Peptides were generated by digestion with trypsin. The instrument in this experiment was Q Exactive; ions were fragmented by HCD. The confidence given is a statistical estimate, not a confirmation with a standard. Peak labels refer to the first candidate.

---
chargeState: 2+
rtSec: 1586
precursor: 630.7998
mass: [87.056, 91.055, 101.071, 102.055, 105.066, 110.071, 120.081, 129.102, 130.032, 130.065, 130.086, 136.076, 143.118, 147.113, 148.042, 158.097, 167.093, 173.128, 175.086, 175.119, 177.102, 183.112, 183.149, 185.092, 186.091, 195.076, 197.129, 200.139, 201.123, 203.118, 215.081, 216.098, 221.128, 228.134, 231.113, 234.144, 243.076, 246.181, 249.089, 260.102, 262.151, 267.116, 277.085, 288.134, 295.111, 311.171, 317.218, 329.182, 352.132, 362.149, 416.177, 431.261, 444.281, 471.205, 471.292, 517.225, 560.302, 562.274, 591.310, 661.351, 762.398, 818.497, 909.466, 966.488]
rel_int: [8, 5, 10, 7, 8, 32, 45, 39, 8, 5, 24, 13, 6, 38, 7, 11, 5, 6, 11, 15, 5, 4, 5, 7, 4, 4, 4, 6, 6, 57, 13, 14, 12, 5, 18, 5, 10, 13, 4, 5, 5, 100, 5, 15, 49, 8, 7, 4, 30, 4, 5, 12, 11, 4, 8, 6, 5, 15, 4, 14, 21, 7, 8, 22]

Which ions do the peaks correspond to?
147.113 = y1 +K, 246.181 = y2 +V, 317.218 = y3 +A, 431.261 = y4 +N, 560.302 = y5 +E, 661.351 = y6 +T, 762.398 = y7 +T, 909.466 = y8 +F, 966.488 = y9 +G, 295.111 = b2 +M(ox)F, 352.132 = b3 +G, 129.102 = y1-H2O, 130.086 = y1-NH3, 231.113 = b2-CH4SO, 288.134 = b3-CH4SO, 267.116 = a2, 416.177 = int TENA, 87.056 = imm N, 102.055 = imm E, 120.081 = imm F

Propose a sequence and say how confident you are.
M(ox)FGFTTENAVK (very high, 99%)

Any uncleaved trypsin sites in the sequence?
Missed cleavages: none.